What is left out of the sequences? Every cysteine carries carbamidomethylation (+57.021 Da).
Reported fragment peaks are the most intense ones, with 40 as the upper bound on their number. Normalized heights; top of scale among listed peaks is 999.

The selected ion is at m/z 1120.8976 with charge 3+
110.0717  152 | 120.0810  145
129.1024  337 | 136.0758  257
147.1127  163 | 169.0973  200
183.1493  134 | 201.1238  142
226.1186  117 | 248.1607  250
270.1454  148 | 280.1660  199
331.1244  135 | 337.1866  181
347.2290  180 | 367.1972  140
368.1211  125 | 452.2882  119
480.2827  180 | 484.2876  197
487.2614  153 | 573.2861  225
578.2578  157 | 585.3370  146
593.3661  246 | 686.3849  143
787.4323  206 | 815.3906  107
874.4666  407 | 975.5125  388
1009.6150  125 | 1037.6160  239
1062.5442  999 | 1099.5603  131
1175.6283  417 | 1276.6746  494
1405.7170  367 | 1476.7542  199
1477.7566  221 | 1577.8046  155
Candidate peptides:
* SLS[+79.9663]PIIGKDVLTSTYGATAETLSTSTTTHVTK | 0.98
Molecular formula: C142H239N36O55P | Monoisotopic mass: 3359.6749 Da | Matched intensity: 76% | Protein: Band 4.1-like protein 1 (EPB41L1, Q9H4G0) | Organism: Homo sapiens | Observed mass: 3359.671 Da
Fragment annotation:
110.0717: immonium H
129.1024: y1-H2O
136.0758: immonium Y
147.1127: y1
201.1238: b2
248.1607: y2
270.1454: b3-H3PO4
347.2290: y3
367.1972: b4-H3PO4
368.1211: b3
480.2827: b5-H3PO4
484.2876: y4
578.2578: b5
585.3370: y5
593.3661: b6-H3PO4
686.3849: y6
787.4323: y7
874.4666: y8
975.5125: y9
1062.5442: y10
1175.6283: y11
1276.6746: y12
1405.7170: y13
1476.7542: y14
1477.7566: y14 iso1
1577.8046: y15

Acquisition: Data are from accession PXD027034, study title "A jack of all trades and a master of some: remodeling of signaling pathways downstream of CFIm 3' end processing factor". Organism(s): Homo sapiens. Sample details: material: cultured cells (cell line). MS instrument: Q Exactive HF.